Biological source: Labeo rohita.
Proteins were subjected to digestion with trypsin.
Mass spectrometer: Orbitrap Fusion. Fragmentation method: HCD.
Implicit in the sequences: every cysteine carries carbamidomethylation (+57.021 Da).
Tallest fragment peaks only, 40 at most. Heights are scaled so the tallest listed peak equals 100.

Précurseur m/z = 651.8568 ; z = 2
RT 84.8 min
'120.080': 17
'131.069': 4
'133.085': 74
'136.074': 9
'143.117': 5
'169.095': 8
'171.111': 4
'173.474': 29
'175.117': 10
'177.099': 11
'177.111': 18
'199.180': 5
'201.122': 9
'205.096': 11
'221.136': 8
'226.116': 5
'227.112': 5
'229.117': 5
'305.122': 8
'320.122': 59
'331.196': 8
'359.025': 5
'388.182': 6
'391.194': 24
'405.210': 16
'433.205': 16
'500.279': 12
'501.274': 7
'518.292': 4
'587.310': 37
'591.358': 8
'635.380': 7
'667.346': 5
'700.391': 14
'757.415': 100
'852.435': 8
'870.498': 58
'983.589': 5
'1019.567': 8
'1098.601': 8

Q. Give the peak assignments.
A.
| m/z | ion |
|---|---|
| 175.117 | y1 |
| 500.279 | y4 |
| 587.310 | y5 |
| 700.391 | y6 |
| 757.415 | y7 |
| 870.498 | y8 |
| 983.589 | y9 |
| 1098.601 | y10 |
| 205.096 | b2 |
| 320.122 | b3 |
| 433.205 | b4 |
| 177.099 | a2 |
| 405.210 | a4 |
| 143.117 | LG-CO internal |
| 171.111 | LG internal |
| 201.122 | IS internal |
| 229.117 | DI internal |
| 120.080 | immonium F |

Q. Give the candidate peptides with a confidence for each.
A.
* GFDILGISPVER 0.99

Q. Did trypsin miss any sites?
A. No site was missed.

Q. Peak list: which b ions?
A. b2, b3 and b4.